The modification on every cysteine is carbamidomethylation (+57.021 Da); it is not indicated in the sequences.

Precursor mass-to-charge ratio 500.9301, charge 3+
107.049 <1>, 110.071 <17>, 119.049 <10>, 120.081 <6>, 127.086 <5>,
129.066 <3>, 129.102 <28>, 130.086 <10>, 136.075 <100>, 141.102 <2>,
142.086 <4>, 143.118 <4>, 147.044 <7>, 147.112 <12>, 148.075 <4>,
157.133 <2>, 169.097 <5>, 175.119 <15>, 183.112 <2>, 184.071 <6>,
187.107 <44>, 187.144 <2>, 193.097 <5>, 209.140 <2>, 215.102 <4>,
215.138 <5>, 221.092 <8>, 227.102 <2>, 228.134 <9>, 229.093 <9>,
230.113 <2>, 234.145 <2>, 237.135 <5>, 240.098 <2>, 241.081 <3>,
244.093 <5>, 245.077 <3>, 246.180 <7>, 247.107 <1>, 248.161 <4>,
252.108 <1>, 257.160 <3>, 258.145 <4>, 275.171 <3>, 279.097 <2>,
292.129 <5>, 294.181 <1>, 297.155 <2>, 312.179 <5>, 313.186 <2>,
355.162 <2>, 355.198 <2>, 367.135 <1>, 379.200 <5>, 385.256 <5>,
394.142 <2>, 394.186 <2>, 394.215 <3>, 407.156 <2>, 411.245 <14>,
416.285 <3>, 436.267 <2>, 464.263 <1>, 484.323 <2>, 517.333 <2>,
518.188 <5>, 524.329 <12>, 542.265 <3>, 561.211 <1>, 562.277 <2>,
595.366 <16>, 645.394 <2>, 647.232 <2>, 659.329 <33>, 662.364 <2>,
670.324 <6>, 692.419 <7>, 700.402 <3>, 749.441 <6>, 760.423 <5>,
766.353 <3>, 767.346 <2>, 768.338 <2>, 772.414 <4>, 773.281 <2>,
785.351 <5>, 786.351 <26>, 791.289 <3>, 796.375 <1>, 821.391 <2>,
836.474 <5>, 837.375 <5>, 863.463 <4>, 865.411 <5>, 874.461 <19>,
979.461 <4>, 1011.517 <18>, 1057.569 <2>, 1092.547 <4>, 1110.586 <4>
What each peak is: y1 +K (147.11); y2 +V (246.18); y4 +GL (416.29); y5 +T (517.33); y6 +Q (645.39); y7 +D (760.42); y8 +N (874.46); y9 +H (1011.52); y10 +V (1110.59); b2 +YG (221.09); b3 +A (292.13); y1-18 (129.10); y1-17 (130.09); a2 (193.10); int. GAV (228.13); int. HND (367.14); imm H (110.07); imm Y (136.08)
Hits:
#1 YGAVVHNDQTGLVK (confidence 0.99)
Modifications: none; Elemental formula: C66H105N19O21; Monoisotopic mass: 1499.7732 Da; Precursor mass error: -3.2 ppm; Matched intensity: 39%; Species: Schistosoma mansoni; Residues the ladder does not order: Y1-G2, G11-L12
Probably co-isolated: QEYDESGPAIVHR, charge 3, m/z 500.91; its peaks: y1 (175.12); y2 (312.18); y3 (411.25); y4 (524.33); y5 (595.37); y6 (692.42); y7 (749.44); y8 (836.47)

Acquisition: The origin of the sample is Schistosoma mansoni. Experimental condition: material: esophageal fragment of adult worm; time: adult, 45 days after mouse infection. The proteins had been digested by trypsin. Analysis was carried out on Q Exactive HF.